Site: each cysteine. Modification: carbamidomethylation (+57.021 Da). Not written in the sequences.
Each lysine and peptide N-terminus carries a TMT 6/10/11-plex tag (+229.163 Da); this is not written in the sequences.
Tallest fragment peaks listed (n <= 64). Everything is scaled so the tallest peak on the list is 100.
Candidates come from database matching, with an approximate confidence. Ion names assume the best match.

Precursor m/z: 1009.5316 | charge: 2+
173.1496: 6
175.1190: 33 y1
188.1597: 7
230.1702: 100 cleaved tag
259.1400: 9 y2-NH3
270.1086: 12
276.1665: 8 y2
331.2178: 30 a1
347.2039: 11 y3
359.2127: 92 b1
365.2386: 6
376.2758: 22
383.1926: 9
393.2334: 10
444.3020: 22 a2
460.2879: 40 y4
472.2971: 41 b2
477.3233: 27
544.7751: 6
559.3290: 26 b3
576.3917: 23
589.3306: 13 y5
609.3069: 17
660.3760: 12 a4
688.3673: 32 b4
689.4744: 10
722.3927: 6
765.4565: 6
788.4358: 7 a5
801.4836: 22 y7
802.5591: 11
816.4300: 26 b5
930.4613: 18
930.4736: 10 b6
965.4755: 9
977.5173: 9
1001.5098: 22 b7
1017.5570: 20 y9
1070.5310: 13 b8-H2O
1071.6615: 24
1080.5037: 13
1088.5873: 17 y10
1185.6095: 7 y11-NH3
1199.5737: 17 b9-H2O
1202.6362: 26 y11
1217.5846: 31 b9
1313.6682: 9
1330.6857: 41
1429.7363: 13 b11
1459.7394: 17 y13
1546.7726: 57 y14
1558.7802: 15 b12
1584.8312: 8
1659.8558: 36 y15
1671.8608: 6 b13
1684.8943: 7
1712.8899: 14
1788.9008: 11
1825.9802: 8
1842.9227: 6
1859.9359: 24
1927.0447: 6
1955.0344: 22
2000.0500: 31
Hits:
* EISEQNASELVELATR 99%
Monoisotopic mass: 2017.0531 Da
Precursor mass error: -2.2 ppm
Bond coverage: 13 of 15
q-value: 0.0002
Measured neutral mass: 2017.049 Da
Stretches of unproven order: S8-E9, L10-V11

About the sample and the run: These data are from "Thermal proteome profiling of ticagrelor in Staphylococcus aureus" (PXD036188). Sample origin: Staphylococcus aureus. The sample: tmt mix: ticagrelor doses and temperatures (2D thermal proteome profiling). Digestion protease: trypsin. Data were collected on Q Exactive.